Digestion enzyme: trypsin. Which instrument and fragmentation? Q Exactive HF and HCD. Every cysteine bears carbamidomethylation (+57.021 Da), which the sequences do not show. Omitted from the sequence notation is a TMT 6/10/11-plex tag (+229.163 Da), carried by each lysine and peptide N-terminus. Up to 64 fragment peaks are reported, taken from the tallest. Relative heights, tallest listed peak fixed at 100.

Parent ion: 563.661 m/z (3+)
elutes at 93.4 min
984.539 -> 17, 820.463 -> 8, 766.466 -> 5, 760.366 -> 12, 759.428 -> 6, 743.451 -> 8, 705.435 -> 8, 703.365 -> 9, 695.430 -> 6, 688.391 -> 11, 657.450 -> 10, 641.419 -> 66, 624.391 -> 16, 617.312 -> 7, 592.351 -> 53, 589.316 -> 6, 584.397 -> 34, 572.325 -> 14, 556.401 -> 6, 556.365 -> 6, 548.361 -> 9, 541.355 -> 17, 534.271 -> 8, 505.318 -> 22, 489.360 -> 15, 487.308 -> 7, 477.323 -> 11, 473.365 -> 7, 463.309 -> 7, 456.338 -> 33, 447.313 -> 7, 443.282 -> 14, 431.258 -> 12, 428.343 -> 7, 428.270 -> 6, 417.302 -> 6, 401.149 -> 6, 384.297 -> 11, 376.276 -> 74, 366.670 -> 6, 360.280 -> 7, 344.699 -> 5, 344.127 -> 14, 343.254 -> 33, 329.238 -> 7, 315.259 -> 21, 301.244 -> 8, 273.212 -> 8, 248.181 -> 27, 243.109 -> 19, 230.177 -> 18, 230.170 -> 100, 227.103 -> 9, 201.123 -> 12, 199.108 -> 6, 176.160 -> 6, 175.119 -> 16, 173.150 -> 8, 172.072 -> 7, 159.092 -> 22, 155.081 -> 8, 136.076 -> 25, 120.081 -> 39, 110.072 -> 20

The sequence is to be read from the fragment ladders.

The 3+ precursor ion, m/z 563.661, has neutral mass 1687.961 Da.

Starting from water plus a proton (19.018), the y series reads from the C-terminus:
y1 376.276: +357.258 = K(+229.16)
y2 505.318: +129.042 = E
y3 592.351: +87.033 = S
y4 705.435: +113.084 = L/I
y5 820.463: +115.028 = D
Delta (MH+ - last y): 868.51 = a gap, left open

In the b series, reading runs from the N-terminus and begins at a proton (1.007):
b1 343.254: +342.247 = L/I with the terminal +229.16
b2 456.338: +113.084 = L/I
b3 584.397: +128.059 = Q
b4 641.419: +57.022 = G
b? 984.539: +343.120 = a gap, left open

The complement of y 820.463 lies 228.09 from b 641.419: maybe D + L/I, or E + V, or M + P, or N + N; order not shown

Result: LLQG[228.09 Da]DLSEK, incomplete where a mass is shown. L = Leu or Ile.

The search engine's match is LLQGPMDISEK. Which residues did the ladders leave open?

228.09 Da is PM, whose residues add up to 228.093.
Whole peptide: calculated 1687.958 Da, measured 1687.961.

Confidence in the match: high, 99%
Fragment matches: 230.17 intact tag, 315.26 a1, 343.25 b1, 344.13 PMD internal, 376.28 y1, 401.15 GPMD internal, 428.34 a2, 456.34 b2, 487.31 y2-H2O, 505.32 y2, 556.40 a3, 584.40 b3, 592.35 y3, 624.39 b4-NH3, 641.42 b4, 705.44 y4, 820.46 y5, 984.54 b7